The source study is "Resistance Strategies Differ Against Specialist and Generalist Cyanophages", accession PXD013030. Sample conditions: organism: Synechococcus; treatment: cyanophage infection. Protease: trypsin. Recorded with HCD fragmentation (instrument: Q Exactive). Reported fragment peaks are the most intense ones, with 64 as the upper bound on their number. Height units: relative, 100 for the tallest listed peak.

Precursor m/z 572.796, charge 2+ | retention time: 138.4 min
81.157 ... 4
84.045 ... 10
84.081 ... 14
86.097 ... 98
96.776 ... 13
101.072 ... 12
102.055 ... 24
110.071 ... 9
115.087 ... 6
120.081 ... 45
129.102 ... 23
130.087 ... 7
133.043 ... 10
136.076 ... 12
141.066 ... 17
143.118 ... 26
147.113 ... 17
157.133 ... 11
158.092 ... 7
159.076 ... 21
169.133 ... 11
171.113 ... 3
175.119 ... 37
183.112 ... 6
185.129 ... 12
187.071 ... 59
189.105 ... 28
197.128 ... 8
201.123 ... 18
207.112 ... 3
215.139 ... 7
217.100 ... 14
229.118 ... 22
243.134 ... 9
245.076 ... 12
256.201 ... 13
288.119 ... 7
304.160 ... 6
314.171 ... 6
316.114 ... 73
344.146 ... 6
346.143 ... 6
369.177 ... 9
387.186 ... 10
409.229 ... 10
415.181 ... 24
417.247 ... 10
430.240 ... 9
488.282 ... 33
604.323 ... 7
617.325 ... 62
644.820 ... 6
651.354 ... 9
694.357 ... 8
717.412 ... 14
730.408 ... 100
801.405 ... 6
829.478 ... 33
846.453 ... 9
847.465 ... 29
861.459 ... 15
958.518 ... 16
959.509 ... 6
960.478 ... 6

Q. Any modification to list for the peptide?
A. No, nothing to report.

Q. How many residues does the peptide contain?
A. Length: 10 residues.

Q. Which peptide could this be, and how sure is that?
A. ADEVIEALER (prob. 0.99)

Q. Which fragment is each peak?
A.
y1 175.119
y2 304.160
y3 417.247
y4 488.282
y5 617.325
y6 730.408
y7 829.478
y8 958.518
b2 187.071
b3 316.114
b4 415.181
y1-NH3 158.092
a2 159.076
a3 288.119
a4 387.186
int. AL-CO 157.133
int. AL 185.129
int. EV-CO 201.123
int. IE-CO 215.139
int. EV 229.118
int. IE 243.134
int. DE 245.076
int. IEA 314.171
int. DEV 344.146
imm E-H2O 84.045
imm L/I 86.097
imm E 102.055

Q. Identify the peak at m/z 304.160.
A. At m/z 304.160 the ion is y2, which denotes the last 2 residues (ER), charge 1+.

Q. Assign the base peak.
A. m/z 730.408 corresponds to y6, i.e. the last 6 residues (IEALER), charge 1+.

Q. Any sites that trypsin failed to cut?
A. No site was missed.